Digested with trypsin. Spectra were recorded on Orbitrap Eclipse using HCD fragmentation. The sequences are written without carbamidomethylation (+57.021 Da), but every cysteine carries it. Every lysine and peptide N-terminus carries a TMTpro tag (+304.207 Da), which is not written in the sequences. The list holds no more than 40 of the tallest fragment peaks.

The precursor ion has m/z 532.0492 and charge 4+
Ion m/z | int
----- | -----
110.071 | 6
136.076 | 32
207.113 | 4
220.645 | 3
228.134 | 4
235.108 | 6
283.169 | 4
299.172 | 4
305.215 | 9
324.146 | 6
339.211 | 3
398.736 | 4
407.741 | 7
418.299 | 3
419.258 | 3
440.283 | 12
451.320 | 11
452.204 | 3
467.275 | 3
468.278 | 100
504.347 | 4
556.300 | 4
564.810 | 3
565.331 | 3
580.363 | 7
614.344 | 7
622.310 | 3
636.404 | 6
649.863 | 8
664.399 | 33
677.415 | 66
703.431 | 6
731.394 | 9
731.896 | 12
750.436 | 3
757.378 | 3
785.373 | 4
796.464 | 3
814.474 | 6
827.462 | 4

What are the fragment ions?
ion	m/z
y1 +K	451.320
y2 +E	580.363
y3 +P	677.415
y3++	339.211
y4 +H	814.474
y4++	407.741
y6++ +QW	564.810
y7++ +V	614.344
y8++ +A	649.863
y9++ +Y	731.394
b1 +Y	468.278
b2 +P	565.331
b3 +V	664.399
b4 +Y	827.462
y4-H2O	796.464
y4-H2O++	398.736
y6-NH3++	556.300
a1	440.283
a3	636.404
internal YA-CO	207.113
internal VQ	228.134
internal YA	235.108
internal AVQ	299.172
internal WH	324.146
internal QWH	452.204
Imm-H	110.071
Imm-Y	136.076
intact tag	305.215
y9++ M+1	731.896

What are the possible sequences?
YPVYAVQWHPEK (0.99)

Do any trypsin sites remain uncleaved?
None present.

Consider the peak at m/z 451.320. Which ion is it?
The signal at m/z 451.320 is annotated y1: the last residue (K), charge 1+.

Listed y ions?
y1, y2, y3, y4, y6, y7, y8 and y9.